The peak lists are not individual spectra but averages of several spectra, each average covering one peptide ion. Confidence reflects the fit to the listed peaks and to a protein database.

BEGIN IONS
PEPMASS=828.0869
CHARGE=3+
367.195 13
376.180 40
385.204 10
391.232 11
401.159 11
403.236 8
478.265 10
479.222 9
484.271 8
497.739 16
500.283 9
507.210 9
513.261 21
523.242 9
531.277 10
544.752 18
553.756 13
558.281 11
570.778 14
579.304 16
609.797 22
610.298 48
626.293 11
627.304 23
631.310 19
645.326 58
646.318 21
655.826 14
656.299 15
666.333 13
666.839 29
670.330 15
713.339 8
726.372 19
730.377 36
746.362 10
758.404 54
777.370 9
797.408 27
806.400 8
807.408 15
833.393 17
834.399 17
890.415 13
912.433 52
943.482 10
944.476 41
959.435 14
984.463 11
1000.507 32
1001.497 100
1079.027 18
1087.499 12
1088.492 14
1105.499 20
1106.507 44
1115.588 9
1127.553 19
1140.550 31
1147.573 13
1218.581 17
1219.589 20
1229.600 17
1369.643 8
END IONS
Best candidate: DIPPPVSTFADIDLGDALNENIR
Certainty: 90%
Lower-ranked matches: none
Order not fixed by the main ion series: D1-I2, P4-T8, F9-D11, D13-L14, D16-A17, E20-R23
Fragment annotation: 531.277 y4+, 645.326 y5+, 758.404 y6+, 944.476 y8+, 1001.497 y9+, 1229.600 y11+, 1079.027 y20++, 1127.553 y21++, 807.408 b8+, 1140.550 b11+, 385.204 y3-NH3+, 513.261 y4-H2O+, 627.304 y5-H2O+, 984.463 y9-NH3+, 391.232 internal-PPPV, 401.159 internal-DLGD, 478.265 internal-PPPVS, 579.304 internal-PPPVST, 646.318 y5+ isotope

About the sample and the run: Source organism: Zea mays. The technique used to fragment the peptides was CID.